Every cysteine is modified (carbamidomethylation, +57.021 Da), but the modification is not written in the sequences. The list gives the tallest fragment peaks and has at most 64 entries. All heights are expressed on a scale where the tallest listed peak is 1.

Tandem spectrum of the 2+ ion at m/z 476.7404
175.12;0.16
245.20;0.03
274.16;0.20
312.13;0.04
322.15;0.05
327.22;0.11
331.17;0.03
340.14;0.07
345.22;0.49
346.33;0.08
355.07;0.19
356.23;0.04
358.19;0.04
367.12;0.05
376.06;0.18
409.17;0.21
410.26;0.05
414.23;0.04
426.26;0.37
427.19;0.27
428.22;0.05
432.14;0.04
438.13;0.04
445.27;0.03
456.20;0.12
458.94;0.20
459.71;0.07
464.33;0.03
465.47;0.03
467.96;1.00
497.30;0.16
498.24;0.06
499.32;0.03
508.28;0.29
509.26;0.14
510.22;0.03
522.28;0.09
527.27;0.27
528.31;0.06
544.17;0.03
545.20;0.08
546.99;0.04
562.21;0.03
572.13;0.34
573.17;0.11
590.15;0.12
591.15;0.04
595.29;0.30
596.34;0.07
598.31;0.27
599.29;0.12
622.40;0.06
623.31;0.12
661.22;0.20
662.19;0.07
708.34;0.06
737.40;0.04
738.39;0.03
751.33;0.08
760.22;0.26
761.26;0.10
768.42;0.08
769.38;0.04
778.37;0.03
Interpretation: EDLSYAVR
Confidence: 99%
Chemical formula: C41H65N11O15 | Precursor mass error: +0.1 ppm | Cleavages seen: 6 of 7 | Source protein: Uncharacterized protein (KP509_12G059200, A0A8T2TSL6) | Position in protein: 344-351 | Protein's organism: Ceratopteris richardii | Observed mass: 951.466 Da
Fragment assignments:
175.12,y1+
274.16,y2+
345.22,y3+
508.28,y4+
595.29,y5+
708.34,y6+
245.20,b2+
358.19,b3+
445.27,b4+
778.37,b7+
327.22,y3-H2O+
340.14,b3-H2O+
590.15,b5-H2O+
661.22,b6-H2O+
467.96,precursor-H2O++
591.15,b5-H2O+ iso1
596.34,y5+ iso1
662.19,b6-H2O+ iso1

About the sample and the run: The sample was prepared from Ceratopteris richardii. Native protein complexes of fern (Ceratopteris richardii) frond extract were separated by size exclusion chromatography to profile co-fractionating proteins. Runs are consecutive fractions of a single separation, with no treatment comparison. Recorded for this sample: run type: fraction series; material: frond extract; extract: native extract, size exclusion chromatography. Digested with trypsin. These spectra were measured on Orbitrap Fusion. Fragment tolerance: 0.5 m/z.